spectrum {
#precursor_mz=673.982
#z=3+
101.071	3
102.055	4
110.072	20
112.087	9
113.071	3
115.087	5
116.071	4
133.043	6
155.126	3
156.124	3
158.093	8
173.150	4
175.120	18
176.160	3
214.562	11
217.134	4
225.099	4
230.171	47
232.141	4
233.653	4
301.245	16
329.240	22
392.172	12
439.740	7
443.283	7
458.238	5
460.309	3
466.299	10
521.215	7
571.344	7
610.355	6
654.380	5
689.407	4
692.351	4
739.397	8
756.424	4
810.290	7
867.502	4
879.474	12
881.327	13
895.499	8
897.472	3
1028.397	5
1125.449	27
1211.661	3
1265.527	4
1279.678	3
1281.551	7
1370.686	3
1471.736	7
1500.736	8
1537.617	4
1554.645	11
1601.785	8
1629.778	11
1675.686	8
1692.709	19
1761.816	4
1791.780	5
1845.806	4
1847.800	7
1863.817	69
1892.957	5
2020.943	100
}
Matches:
- (+229.16)-VHSGERPFAC(+57.02)EEC(+57.02)GR	99%
Mods: a TMT 6/10/11-plex tag on the N-terminus, carbamidomethylation on C10 and carbamidomethylation on C13
Matched intensity: 45%
Bonds covered: 13 of 14
Protein match: DNA-binding protein REPIN1 (REPIN1, Q9BWE0)
Location: 424-438
Species: Homo sapiens
Neutral mass: 2018.924 Da
Identified fragments:
102.055  immonium E
110.072  immonium H
112.087  immonium R-NH3
133.043  immonium C(cam)
158.093  y1-NH3
175.120  y1
230.171  whole tag
232.141  y2
233.653  b2^2
301.245  a1
329.240  b1
392.172  y3
439.740  b6-NH3^2
466.299  b2
521.215  y4
610.355  b4
739.397  b5
810.290  y6
867.502  a6
881.327  y7
895.499  b6
1028.397  y8
1125.449  y9
1281.551  y10
1370.686  b10
1537.617  y13-NH3
1554.645  y13

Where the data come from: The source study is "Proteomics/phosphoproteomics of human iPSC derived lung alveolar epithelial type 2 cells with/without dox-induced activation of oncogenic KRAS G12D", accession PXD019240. Organism(s): Homo sapiens. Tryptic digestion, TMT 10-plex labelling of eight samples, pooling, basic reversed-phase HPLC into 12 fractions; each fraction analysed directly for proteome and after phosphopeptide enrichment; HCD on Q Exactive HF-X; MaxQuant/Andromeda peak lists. Sample details: strain: iPSC line with NKX2-1 GFP and SFTPC tdTomato reporters; material: iPSC-derived alveolar epithelial type 2 cells; genotype: doxycycline-inducible KRAS G12D in AAVS1; extract: whole proteome; tmt mix: doxycycline vs vehicle. Proteolysis: trypsin. The instrument in this experiment was Q Exactive HF-X. Processing: isotope clusters collapsed and converted to charge 1; other peaks left as measured.